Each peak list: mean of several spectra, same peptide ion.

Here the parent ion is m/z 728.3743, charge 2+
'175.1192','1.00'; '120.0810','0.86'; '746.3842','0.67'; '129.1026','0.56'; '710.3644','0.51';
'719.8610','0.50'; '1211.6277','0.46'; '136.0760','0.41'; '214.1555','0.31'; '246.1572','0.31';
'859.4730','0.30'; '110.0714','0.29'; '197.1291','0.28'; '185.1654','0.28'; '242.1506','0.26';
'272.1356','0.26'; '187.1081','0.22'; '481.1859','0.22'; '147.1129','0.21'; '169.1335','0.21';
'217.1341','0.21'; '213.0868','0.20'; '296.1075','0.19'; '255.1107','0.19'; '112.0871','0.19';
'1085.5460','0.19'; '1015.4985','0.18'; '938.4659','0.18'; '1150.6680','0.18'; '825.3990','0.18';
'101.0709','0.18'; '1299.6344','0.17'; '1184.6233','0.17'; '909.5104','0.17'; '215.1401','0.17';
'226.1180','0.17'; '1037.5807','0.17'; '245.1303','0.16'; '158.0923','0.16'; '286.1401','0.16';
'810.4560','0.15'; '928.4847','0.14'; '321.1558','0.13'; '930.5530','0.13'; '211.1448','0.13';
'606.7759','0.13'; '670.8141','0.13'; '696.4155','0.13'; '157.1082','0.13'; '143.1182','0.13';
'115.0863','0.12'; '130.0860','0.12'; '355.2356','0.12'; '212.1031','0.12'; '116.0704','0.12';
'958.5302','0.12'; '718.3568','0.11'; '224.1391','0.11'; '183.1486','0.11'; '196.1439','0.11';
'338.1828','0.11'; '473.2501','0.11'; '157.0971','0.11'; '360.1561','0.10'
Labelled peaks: imm(R-17) at 112.09, imm(F) at 120.08, imm(Y) at 136.08, y1-18 at 157.11, y1-17 at 158.09, y1 at 175.12, b2-17 at 255.11, b2 at 272.14, y2-17 at 321.16, y2 at 338.18, y3-17 at 481.19, y5 at 710.36, precursor-17^2 at 719.86, b6 at 746.38, y6 at 825.40, b7 at 859.47, a8 at 930.55, y7 at 938.47, b8 at 958.53, y8 at 1085.55, y9 at 1184.62, y10 at 1299.63
Likeliest peptide: RDVFIDLVC[+57.0215]YR
Chance of being right: 0.99
Not ruled out: none found
PTMs: carbamidomethylation on C9
Molecular formula: C65H102N18O18S
Monoisotopic mass: 1454.7340 Da
Bonds covered: 10 of 10
From protein: 2-oxoglutarate dehydrogenase E1 component (sucA, P0AFG3)
Protein's organism: Escherichia coli
Order not fixed by the main ion series: none

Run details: Derived from Escherichia coli. Frag. method: HCD.